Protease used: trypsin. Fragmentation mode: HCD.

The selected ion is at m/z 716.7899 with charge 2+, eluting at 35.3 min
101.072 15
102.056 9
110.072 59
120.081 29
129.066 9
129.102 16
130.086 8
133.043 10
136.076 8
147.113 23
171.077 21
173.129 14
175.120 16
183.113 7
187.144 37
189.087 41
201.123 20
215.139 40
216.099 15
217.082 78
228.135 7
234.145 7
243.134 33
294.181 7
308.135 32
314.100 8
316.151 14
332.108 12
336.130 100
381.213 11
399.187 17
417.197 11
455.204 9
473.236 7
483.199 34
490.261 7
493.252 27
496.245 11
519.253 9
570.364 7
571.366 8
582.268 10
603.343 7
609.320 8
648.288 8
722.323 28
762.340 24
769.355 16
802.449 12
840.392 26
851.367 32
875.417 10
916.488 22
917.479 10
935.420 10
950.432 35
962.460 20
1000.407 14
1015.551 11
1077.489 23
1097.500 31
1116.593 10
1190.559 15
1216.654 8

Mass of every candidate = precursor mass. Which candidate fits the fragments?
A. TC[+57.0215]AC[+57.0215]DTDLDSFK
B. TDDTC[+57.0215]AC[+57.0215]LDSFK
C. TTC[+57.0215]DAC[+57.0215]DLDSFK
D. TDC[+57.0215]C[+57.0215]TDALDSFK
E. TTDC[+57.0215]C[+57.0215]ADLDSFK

Candidate B, TDDTC[+57.0215]AC[+57.0215]LDSFK.

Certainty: almost certain, 99%
Marked peaks:
217.082: b2
189.087: a2
120.081: imm(F)
840.392: y7
147.113: y1
129.102: y1-H2O
769.355: y6
332.108: b3
496.245: y4
381.213: y3
133.043: imm(C(cam))
609.320: y5
130.086: y1-NH3
314.100: b3-H2O
294.181: y2
Likely co-fragmented peptide: SEVTVNAQLQQSK (2+), giving y2 234.145, b3 316.151, b4 417.197, y4 490.261, y5 603.343, y8 916.488, y9 1015.551